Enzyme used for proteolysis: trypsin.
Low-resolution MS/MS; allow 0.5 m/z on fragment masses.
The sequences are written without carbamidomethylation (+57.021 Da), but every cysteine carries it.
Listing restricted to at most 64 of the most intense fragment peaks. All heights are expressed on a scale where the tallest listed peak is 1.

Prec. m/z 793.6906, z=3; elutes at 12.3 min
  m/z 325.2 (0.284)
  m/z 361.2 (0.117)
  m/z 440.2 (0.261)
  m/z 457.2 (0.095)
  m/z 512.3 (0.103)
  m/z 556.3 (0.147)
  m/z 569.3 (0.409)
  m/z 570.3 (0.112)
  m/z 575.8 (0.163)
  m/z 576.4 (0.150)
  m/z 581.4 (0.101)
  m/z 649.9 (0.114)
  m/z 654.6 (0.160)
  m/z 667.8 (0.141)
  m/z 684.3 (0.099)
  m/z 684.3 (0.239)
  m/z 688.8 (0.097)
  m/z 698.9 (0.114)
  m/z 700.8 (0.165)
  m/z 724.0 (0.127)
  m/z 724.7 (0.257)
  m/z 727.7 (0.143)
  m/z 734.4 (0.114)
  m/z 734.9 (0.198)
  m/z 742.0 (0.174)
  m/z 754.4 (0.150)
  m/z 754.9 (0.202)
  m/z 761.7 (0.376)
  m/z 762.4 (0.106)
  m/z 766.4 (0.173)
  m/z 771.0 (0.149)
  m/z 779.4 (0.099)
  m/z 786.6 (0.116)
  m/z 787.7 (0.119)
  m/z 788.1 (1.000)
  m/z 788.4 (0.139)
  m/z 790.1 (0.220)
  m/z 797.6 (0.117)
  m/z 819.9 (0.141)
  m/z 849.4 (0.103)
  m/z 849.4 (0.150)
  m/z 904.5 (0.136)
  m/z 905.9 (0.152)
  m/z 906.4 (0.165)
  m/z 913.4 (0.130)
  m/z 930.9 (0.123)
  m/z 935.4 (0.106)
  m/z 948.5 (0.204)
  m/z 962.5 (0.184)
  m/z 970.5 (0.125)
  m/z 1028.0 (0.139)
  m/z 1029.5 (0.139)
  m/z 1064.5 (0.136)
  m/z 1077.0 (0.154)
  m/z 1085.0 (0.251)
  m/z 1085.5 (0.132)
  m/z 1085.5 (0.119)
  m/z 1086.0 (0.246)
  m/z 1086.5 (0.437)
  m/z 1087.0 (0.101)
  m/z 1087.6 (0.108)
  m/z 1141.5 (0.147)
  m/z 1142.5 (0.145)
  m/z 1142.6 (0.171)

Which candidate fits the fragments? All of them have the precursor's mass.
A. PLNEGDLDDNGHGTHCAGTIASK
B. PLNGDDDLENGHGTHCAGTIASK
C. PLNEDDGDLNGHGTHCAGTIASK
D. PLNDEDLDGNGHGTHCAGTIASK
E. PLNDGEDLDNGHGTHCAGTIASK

D, which is PLNDEDLDGNGHGTHCAGTIASK. Ion types: b and y; matched: 9 for A, 9 for B, 13 for C, 15 for D and 11 for E.

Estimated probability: 0.99
Assigned peaks: 325.2 [b3]; 440.2 [b4]; 569.3 [b5]; 570.3 [b5 isotope]; 576.4 [y6]; 667.8 [b13^2+]; 684.3 [b6]; 734.4 [y15^2+]; 761.7 [y22^3+]; 779.4 [b7-H2O]; 788.1 [precursor-H2O^3+]; 905.9 [y18^2+]; 930.9 [b18^2+]; 970.5 [y19^2+]; 1028.0 [y20^2+]; 1085.0 [y21^2+]; 1141.5 [y22^2+]